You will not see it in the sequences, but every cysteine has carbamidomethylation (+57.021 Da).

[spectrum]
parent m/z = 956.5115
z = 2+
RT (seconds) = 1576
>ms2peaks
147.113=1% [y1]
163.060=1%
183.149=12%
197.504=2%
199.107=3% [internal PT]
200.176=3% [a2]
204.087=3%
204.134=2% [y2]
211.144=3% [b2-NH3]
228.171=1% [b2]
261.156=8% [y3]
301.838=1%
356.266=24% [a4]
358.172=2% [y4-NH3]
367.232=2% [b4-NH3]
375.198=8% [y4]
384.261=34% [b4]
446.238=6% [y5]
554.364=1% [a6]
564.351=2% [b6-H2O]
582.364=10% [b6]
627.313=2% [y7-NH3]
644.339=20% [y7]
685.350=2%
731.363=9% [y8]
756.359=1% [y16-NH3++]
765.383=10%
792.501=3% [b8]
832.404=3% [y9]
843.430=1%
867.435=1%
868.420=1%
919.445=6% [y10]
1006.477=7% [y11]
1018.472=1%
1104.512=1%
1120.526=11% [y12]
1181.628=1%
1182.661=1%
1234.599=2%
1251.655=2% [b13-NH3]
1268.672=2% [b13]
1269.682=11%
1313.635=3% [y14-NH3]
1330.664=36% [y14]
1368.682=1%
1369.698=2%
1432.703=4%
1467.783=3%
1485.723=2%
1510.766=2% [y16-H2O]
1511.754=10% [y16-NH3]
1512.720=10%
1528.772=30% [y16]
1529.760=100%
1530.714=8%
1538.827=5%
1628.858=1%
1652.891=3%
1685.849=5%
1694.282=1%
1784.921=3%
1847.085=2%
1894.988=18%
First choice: KVGVPTPINSSTSPTANGGK (confidence 99%)
Elemental formula: C81H138N24O29; Calculated mass: 1911.0062 Da; Share of listed intensity explained: 54%; Backbone bonds with an ion: 14 of 19; Residues whose order the peaks leave open: K1-V2, G3-V4, P5-T6, P7-I8, P14-T15

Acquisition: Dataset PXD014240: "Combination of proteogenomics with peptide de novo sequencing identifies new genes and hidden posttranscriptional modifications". Source species: Sordaria macrospora. Sample details: strain: R19027 (wild type); genotype: wild type; genome: PRJNA391581; material: mycelium; time: 7 days; medium: BMM liquid medium; method: trypsin digestion, pH 8. The proteins underwent trypsin digestion.